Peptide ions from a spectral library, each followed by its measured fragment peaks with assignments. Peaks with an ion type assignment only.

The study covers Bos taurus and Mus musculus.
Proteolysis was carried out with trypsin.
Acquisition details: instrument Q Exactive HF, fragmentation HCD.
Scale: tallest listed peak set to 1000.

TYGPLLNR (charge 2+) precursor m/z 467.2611
#1 70.07 -> 111 immonium P
#2 74.06 -> 59 a1
#3 86.10 -> 270 immonium L/I
#4 127.09 -> 57 internal GP-CO
#5 136.08 -> 246 immonium Y
#6 155.08 -> 69 internal GP
#7 175.12 -> 124 y1
#8 237.12 -> 1000 a2
#9 265.12 -> 84 b2
#10 268.17 -> 49 internal GPL
#11 272.14 -> 34 y2-NH3
#12 289.16 -> 42 y2
#13 306.69 -> 87 y5^2+
#14 402.25 -> 115 y3
#15 515.33 -> 97 y4
#16 612.38 -> 113 y5
#17 652.38 -> 33 y6-NH3
#18 669.40 -> 456 y6
Probability correct: 99%

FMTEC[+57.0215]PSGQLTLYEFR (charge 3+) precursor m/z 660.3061
#1 136.08 -> 166 immonium Y
#2 158.09 -> 123 y1-NH3
#3 175.12 -> 281 y1
#4 186.09 -> 103 internal GQ
#5 231.10 -> 124 internal TE
#6 251.12 -> 418 a2
#7 273.12 -> 79 internal SGQ
#8 279.12 -> 124 b2
#9 293.11 -> 102 internal YE
#10 305.16 -> 155 y2-NH3
#11 322.19 -> 528 y2
#12 362.15 -> 65 b3-H2O
#13 370.17 -> 269 internal PSGQ
#14 380.16 -> 75 b3
#15 391.13 -> 114 internal TEC[+57.0215]
#16 451.23 -> 194 y3
#17 509.21 -> 63 b4
#18 597.27 -> 71 y4-NH3
#19 614.29 -> 854 y4
#20 669.23 -> 104 b5
#21 727.38 -> 589 y5
#22 828.43 -> 1000 y6
#23 941.51 -> 384 y7
#24 1020.40 -> 62 b9-H2O
#25 1126.59 -> 96 y9
#26 1213.60 -> 80 y10
#27 1310.66 -> 142 y11
Probability correct: 99%